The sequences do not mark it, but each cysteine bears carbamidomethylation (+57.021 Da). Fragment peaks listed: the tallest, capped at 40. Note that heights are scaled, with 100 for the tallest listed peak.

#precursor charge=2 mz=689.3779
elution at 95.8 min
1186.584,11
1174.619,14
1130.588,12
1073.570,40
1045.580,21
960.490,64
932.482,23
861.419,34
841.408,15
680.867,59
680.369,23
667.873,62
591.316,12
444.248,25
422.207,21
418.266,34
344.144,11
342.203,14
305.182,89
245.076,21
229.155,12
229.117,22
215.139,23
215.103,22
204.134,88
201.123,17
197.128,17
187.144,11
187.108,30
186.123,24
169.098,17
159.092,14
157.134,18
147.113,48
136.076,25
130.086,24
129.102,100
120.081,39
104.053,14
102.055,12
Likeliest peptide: [+43.0058]-IRNEFTGVLTGK
Chance of being right: 25%
Next best: nothing close
Fragment matches: 129.102: a1, 305.182: y3, 204.134: y2, 960.490: b8, 680.867: p-17^2, 147.113: y1, 1073.570: b9, 120.081: immonium F, 418.266: y4, 861.419: b7, 187.108: y2-17, 186.123: y2-18, 130.086: y1-17, 680.369: p-18^2, 215.139: internal LT, 1045.580: a9, 422.207: b7-18^2, 197.128: internal LT-18, 1174.619: b10, 102.055: immonium E, 187.144: internal LT-28

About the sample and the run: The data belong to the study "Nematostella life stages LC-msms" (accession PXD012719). Origin (species): Nematostella vectensis. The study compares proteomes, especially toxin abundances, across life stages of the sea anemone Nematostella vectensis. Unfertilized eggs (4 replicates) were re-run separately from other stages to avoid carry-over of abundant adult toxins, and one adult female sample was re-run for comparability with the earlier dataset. Proteins were proteolysed with trypsin. MS instrument: Q Exactive | fragmentation: HCD.